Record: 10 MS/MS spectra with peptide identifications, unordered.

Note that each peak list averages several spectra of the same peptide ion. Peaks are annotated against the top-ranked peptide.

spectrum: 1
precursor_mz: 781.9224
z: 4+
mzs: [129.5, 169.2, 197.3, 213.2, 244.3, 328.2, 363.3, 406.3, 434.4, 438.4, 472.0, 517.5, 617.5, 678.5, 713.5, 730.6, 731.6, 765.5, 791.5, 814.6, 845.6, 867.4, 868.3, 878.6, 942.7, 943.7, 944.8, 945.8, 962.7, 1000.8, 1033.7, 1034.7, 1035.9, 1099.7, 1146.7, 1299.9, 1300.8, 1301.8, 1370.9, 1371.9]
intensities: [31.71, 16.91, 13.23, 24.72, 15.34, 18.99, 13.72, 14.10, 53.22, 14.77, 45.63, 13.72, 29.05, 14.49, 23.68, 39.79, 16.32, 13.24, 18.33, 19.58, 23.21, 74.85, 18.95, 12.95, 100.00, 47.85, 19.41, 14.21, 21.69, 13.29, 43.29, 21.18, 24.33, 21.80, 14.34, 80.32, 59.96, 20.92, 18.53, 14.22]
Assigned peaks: 942.7 -> y8, 1299.9 -> y11, 867.4 -> y16++, 1300.8 -> y11 isotope, 943.7 -> y8 isotope, 472.0 -> y8++, 730.6 -> y6, 617.5 -> y5, 1035.9 -> b20++, 713.5 -> y6-NH3, 845.6 -> y7, 1370.9 -> y12, 731.6 -> y6 isotope, 438.4 -> b4, 1371.9 -> y12 isotope, 517.5 -> b5-H2O, 765.5 -> b7, 878.6 -> b8
Potential peptides: {"KIPVPDDITEQGVPAGHAPFIPDISELLR": "good, 90%"}
Monoisotopic mass: 3123.6605 Da

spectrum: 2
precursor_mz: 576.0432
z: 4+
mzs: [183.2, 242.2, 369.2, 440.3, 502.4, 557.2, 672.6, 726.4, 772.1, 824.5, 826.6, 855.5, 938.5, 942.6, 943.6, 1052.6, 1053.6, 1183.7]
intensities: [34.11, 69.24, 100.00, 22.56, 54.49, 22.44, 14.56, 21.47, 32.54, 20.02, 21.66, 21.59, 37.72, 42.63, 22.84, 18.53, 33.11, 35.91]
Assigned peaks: 242.2 -> b2, 502.4 -> y4, 942.6 -> y8, 1183.7 -> y10, 1053.6 -> y9-NH3, 943.6 -> y8 isotope, 855.5 -> y7, 1052.6 -> y9-H2O
Potential peptides: {"IQEQVYYGHIQSHTDILEK": "good, 90%"}
Monoisotopic mass: 2300.1437 Da

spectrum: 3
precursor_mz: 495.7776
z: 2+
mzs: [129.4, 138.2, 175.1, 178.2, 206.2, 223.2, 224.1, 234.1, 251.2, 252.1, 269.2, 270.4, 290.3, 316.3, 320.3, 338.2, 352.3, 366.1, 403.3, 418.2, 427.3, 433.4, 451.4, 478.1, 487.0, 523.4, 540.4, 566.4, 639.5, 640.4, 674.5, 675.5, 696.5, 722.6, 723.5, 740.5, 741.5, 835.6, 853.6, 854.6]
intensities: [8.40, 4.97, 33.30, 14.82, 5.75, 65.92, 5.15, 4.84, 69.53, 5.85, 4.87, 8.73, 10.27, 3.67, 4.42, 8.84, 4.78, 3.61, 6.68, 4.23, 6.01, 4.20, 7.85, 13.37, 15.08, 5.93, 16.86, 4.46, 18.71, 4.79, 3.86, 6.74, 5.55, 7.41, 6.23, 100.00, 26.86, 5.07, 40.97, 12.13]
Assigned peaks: 740.5 -> y6, 251.2 -> b2, 223.2 -> a2, 853.6 -> y7, 175.1 -> y1, 741.5 -> y6 isotope, 639.5 -> y5, 540.4 -> y4, 487.0 -> precursor-H2O++, 854.6 -> y7 isotope, 290.3 -> y2, 451.4 -> b4, 722.6 -> y6-H2O, 403.3 -> y3, 427.3 -> y7++, 523.4 -> y4-NH3, 835.6 -> y7-H2O, 640.4 -> y5 isotope, 352.3 -> b3, 320.3 -> y5++, 433.4 -> b4-H2O
Potential peptides: {"HLTVHIDR": "firm, 99%"}
Monoisotopic mass: 989.5407 Da

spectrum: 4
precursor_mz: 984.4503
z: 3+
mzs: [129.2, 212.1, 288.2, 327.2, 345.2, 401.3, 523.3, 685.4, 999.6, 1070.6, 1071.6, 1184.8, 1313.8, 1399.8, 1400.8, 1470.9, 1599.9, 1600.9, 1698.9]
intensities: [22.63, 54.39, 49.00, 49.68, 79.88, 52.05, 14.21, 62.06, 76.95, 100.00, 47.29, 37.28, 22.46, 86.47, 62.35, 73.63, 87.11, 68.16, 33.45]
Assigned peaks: 1070.6 -> y9, 1599.9 -> y14, 1399.8 -> y12, 345.2 -> b4, 999.6 -> y8, 1470.9 -> y13, 1600.9 -> y14 isotope, 1400.8 -> y12 isotope, 685.4 -> y5, 212.1 -> b3-H2O, 401.3 -> y3-H2O, 327.2 -> b4-H2O, 1071.6 -> y9 isotope, 1698.9 -> y15
Potential peptides: {"GTADVDAEFTDMVEASELANTVEHPFR": "good, 90%"}
Monoisotopic mass: 2950.3291 Da

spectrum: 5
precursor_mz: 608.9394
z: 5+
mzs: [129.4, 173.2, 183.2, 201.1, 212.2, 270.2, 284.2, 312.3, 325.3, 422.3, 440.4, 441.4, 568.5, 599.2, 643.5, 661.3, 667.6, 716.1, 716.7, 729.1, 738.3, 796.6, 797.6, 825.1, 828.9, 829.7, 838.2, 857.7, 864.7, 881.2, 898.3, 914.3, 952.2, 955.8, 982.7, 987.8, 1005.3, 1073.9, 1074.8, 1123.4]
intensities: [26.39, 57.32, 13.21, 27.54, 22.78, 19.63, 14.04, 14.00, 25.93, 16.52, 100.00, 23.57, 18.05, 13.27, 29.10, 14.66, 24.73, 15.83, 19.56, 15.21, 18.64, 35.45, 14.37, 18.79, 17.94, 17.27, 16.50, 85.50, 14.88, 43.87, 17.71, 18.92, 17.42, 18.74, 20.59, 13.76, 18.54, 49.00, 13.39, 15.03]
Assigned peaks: 440.4 -> y4, 173.2 -> a2, 1073.9 -> y19++ or b20++, 881.2 -> y24+++, 796.6 -> y7 or b8, 201.1 -> b2, 325.3 -> y3-H2O, 667.6 -> y6, 441.4 -> y4 isotope, 982.7 -> y9, 955.8 -> y17++, 1005.3 -> y18++, 568.5 -> y5, 898.3 -> y16++, 422.3 -> y4-H2O, 1123.4 -> y20++ or b21++, 284.2 -> b3-H2O, 599.2 -> y16+++ or y11++, 183.2 -> b2-H2O
Potential peptides: {"ISTVAPNLVHVDEREPSTISVEVKPPVK": "good, 90%"}
Monoisotopic mass: 3039.6605 Da

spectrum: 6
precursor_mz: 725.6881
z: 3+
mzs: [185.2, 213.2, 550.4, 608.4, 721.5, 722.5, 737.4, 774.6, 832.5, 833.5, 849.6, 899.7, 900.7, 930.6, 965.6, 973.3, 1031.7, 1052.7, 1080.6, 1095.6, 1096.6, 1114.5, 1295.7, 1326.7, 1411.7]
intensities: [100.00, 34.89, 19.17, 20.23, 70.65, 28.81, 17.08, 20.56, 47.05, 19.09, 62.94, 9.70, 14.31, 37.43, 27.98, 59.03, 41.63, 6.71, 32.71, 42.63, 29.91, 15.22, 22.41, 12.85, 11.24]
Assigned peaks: 185.2 -> a2, 721.5 -> y6, 849.6 -> y7, 973.3 -> y17-H2O++, 832.5 -> y7-NH3, 1095.6 -> y9, 1031.7 -> y18++, 213.2 -> b2, 1080.6 -> b10, 1096.6 -> y9 isotope, 722.5 -> y6 isotope, 1295.7 -> y11, 774.6 -> y13++, 550.4 -> y4, 833.5 -> y7-NH3 isotope, 737.4 -> a7, 1326.7 -> b12, 1052.7 -> a10
Potential peptides: {"IVEQGTHDSLMDQNGLYVR": "good, 90%"}
Monoisotopic mass: 2174.0426 Da

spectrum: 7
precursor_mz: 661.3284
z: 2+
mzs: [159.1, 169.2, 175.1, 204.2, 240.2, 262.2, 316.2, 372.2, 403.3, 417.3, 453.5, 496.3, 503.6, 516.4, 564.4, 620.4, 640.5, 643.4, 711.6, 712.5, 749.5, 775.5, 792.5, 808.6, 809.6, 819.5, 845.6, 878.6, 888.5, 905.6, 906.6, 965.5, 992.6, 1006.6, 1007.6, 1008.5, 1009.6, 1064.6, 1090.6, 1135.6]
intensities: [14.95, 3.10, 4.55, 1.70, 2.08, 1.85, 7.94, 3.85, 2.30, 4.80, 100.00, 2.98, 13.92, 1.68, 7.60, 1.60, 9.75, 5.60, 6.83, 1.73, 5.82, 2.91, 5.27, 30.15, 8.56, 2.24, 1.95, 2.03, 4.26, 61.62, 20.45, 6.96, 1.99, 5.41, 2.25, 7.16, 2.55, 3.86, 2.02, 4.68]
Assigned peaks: 453.5 -> y9++, 905.6 -> y9, 808.6 -> y8, 906.6 -> y9 isotope, 159.1 -> a2, 503.6 -> y5 or y10++, 640.5 -> y6, 809.6 -> y8 isotope, 316.2 -> b3, 711.6 -> y7, 1006.6 -> y10, 417.3 -> b4, 1135.6 -> y11, 175.1 -> y1, 888.5 -> y9-NH3, 372.2 -> y4-H2O, 169.2 -> b2-H2O, 496.3 -> b5-H2O, 1007.6 -> y10 isotope, 819.5 -> b8, 262.2 -> y2, 712.5 -> y7 isotope
Potential peptides: {"GEETPPAHIGASR": "firm, 99%"}
Monoisotopic mass: 1320.6422 Da

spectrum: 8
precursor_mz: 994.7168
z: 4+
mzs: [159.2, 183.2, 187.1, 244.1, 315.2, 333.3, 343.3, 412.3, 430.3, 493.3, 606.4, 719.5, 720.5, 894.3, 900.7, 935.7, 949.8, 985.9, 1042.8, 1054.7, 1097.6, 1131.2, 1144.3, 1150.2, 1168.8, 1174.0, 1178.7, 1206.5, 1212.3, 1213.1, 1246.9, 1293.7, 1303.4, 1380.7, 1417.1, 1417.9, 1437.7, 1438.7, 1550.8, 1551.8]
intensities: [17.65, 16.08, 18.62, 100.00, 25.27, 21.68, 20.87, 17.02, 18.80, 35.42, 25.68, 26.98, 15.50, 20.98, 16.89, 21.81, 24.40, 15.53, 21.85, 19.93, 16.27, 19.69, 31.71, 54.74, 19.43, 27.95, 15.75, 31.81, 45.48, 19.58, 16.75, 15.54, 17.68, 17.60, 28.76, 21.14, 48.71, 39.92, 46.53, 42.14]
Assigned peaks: 244.1 -> b3, 1150.2 -> y29+++, 1437.7 -> y12, 1550.8 -> y13, 1212.3 -> y31+++, 1551.8 -> y13 isotope, 1438.7 -> y12 isotope, 493.3 -> y3, 1417.1 -> y23++, 1174.0 -> y30+++, 719.5 -> y5, 606.4 -> y4, 315.2 -> y2-H2O or a4, 333.3 -> y2, 894.3 -> y15++, 343.3 -> b4, 1054.7 -> y26+++, 1131.2 -> y28+++, 1168.8 -> y19-H2O++, 430.3 -> a5, 1303.4 -> y21++, 159.2 -> Imm-W, 1380.7 -> y11, 1097.6 -> y27+++, 1178.7 -> y9, 1293.7 -> y10, 720.5 -> y5 isotope
Potential peptides: {"GGEVDAGTETNINLNHQIYYHVLGSDQSEDILC[+57.0215]WK": "firm, 99%"}
Monoisotopic mass: 3974.8381 Da

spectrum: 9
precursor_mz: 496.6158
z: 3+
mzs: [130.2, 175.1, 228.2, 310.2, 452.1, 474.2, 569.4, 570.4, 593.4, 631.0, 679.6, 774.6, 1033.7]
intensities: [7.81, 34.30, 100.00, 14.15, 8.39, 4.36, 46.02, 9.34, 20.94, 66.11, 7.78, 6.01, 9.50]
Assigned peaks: 228.2 -> b2, 631.0 -> y11++, 569.4 -> y5, 175.1 -> y1, 1033.7 -> y9-NH3, 570.4 -> y5 isotope
Potential peptides: {"INIPPDLRPPEAR": "good, 90%"}
Monoisotopic mass: 1486.8256 Da

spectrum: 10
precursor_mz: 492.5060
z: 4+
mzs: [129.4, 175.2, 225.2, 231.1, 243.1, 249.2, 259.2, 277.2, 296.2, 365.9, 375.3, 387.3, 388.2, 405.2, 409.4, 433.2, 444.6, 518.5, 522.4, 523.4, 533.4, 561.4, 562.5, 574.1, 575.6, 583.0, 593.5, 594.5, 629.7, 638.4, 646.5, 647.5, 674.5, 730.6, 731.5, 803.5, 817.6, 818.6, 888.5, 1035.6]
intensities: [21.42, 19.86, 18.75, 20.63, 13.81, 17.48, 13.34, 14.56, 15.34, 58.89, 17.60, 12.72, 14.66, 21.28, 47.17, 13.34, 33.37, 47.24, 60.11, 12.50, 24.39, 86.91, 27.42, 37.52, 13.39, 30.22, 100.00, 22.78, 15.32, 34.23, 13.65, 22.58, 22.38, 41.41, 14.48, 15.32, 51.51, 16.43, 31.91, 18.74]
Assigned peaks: 593.5 -> y5, 561.4 -> b5, 522.4 -> y4, 365.9 -> y6++, 817.6 -> y7, 518.5 -> y9++, 409.4 -> y7++, 730.6 -> y6, 444.6 -> y8++, 888.5 -> y8, 583.0 -> y10++, 562.5 -> b5 isotope, 533.4 -> a5, 594.5 -> y5 isotope, 647.5 -> y11++, 674.5 -> b6, 405.2 -> b3, 175.2 -> y1, 1035.6 -> y9, 375.3 -> y3, 818.6 -> y7 isotope, 803.5 -> b7, 388.2 -> b3-NH3, 731.5 -> y6 isotope, 259.2 -> b2-NH3, 387.3 -> b3-H2O, 523.4 -> y4 isotope
Potential peptides: {"KFEGVLEEFASHAFSLR": "firm, 99%"}
Monoisotopic mass: 1965.9949 Da

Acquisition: Sampled organism(s): Zea mays. The peptide ions were fragmented by HCD. Fragment tolerance: 0.5 m/z.